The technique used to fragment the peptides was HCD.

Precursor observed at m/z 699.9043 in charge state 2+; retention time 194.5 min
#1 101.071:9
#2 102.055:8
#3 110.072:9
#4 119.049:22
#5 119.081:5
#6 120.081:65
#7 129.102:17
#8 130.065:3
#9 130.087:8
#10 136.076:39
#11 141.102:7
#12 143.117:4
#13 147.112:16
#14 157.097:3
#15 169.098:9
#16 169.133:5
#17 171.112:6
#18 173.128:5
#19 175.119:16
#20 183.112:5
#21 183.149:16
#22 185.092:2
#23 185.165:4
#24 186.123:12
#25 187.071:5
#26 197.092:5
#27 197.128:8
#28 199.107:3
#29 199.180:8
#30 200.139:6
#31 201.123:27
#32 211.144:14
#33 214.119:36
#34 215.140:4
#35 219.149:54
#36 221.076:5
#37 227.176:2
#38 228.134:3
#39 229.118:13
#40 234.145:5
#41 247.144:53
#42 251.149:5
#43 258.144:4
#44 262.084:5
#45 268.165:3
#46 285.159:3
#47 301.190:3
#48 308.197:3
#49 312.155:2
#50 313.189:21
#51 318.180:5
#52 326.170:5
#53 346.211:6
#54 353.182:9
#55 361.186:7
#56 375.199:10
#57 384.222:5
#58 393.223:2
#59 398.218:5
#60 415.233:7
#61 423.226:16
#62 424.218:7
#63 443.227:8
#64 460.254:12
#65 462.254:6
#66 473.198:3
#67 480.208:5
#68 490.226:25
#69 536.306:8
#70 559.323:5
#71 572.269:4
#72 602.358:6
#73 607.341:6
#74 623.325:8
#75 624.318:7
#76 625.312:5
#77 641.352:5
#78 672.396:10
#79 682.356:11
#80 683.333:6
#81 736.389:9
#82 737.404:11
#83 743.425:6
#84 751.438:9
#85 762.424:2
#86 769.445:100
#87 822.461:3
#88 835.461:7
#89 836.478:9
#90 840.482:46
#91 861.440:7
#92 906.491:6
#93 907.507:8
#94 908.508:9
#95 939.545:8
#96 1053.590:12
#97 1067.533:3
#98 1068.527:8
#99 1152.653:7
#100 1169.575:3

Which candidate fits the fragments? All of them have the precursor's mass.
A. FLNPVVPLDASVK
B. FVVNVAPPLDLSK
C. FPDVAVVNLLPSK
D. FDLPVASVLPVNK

The answer is B. Counting the matched b and y ions gives 2 for A, 13 for B, 2 for C and 1 for D.

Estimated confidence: confident
Explained peaks:
imm. F 120.081
y1-H2O 129.102
y1-NH3 130.087
y1 147.112
a2 219.149
y2 234.145
b2 247.144
int VAP 268.165
int PPL 308.197
int VVN 313.189
int PLD 326.170
b3 346.211
int VNVA 384.222
int PPLD 423.226
b4-NH3 443.227
b4 460.254
y4 462.254
int PPLDL 536.306
b5 559.323
y6 672.396
y7-H2O 751.438
y7 769.445
y8-H2O 822.461
y8 840.482
y9 939.545
y10 1053.590
y11 1152.653